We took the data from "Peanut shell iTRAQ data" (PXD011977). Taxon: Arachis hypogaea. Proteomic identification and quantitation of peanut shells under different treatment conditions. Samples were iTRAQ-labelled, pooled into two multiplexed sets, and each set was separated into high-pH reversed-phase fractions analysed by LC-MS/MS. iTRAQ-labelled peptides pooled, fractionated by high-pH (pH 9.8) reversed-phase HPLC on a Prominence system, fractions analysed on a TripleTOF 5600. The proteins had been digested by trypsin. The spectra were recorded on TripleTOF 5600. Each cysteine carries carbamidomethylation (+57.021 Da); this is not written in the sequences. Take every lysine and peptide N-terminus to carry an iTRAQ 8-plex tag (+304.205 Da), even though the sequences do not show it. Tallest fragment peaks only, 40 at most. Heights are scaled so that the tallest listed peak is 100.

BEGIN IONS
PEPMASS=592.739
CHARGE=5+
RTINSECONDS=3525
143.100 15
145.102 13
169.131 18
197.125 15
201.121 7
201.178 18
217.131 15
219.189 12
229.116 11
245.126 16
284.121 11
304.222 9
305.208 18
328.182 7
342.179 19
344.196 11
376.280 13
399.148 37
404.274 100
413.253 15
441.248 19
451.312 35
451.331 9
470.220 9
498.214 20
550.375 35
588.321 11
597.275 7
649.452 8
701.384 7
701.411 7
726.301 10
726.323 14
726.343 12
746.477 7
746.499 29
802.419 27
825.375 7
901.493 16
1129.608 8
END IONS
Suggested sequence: VPGEDVVEVVVSPPFVFLPVVK, 90%
Chemical formula: C128[13C]14H227N29[15N]2O36 | Calculated monoisotopic mass: 2958.7295 Da | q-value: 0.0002 | Measured neutral mass: 2958.659 Da
Annotation: 284.121 (PGE internal), 305.208 (whole tag), 328.182 (VVE internal), 342.179 (PPF internal), 344.196 (PFV internal), 376.280 (a1), 399.148 (PGED internal), 404.274 (b1), 441.248 (PPFV internal), 451.312 (y1), 498.214 (PGEDV internal), 550.375 (y2), 588.321 (PPFVF internal), 597.275 (PGEDVV internal), 649.452 (y3), 746.499 (y4), 802.419 (b5), 901.493 (b6), 1129.608 (b8)